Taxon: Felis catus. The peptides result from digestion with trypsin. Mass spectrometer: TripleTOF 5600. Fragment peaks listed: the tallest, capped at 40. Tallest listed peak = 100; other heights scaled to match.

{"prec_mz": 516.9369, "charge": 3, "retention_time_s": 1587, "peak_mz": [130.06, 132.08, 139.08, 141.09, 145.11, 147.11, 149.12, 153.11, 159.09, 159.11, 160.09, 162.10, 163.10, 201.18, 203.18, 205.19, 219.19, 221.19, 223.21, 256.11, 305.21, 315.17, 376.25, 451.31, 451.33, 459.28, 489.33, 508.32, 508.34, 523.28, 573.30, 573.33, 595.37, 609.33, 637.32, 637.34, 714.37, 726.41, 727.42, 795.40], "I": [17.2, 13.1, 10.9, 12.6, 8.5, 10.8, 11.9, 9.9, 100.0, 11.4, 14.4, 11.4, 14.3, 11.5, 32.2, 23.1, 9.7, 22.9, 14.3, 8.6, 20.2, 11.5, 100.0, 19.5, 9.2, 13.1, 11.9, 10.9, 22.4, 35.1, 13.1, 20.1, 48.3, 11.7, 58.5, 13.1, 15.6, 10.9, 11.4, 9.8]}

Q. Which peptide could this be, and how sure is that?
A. (+304.21)-AM(+15.99)NWMSGK(+304.21) (very high, 99%)

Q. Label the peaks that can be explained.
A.
m/z 159.09: immonium W
m/z 305.21: intact tag
m/z 376.25: b1
m/z 451.31: y1
m/z 459.28: b2-CH4SO
m/z 508.34: y2
m/z 523.28: b2
m/z 573.33: b3-CH4SO
m/z 595.37: y3
m/z 609.33: a3
m/z 637.32: b3
m/z 726.41: y4

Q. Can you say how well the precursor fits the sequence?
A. The deviation from the calculated m/z of 516.9423 is -10.4 ppm.

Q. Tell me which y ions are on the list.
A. y1, y2, y3 and y4.